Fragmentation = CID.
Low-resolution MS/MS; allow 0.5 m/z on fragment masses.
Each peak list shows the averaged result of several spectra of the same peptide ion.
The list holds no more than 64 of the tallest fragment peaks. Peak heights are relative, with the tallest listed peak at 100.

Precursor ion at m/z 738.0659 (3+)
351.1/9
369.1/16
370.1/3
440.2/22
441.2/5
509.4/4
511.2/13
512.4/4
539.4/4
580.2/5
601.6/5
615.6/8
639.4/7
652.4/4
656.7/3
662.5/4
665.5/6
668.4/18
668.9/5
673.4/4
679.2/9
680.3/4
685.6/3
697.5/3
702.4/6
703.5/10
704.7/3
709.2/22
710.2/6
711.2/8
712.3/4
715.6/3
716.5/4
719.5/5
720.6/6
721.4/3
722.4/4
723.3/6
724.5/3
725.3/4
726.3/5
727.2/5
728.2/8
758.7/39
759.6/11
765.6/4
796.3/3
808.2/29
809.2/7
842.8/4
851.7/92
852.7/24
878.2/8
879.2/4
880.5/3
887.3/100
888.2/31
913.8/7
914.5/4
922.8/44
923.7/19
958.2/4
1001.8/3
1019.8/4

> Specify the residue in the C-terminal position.
Residue: arginine (R).

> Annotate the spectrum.
539.4 y4, 652.4 y5 +L, 880.5 y7 +DL, 665.5 y11++, 709.2 y12++ +S, 758.7 y13++ +V, 808.2 y14++ +V, 851.7 y15++ +S, 887.3 y16++ +A, 922.8 y17++ +A, 668.4 y19+++ +SA, 369.1 b4, 440.2 b5 +A, 511.2 b6 +A, 796.3 b9 +SVV, 878.2 y16-H2O++, 351.1 b4-H2O, 580.2 b7-H2O, 679.2 b8-H2O, 370.1 b4 isotope, 441.2 b5 isotope

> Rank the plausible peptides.
- Q[Gln->pyro-Glu]VSAAASVVSQALHDLLQHVR - 0.99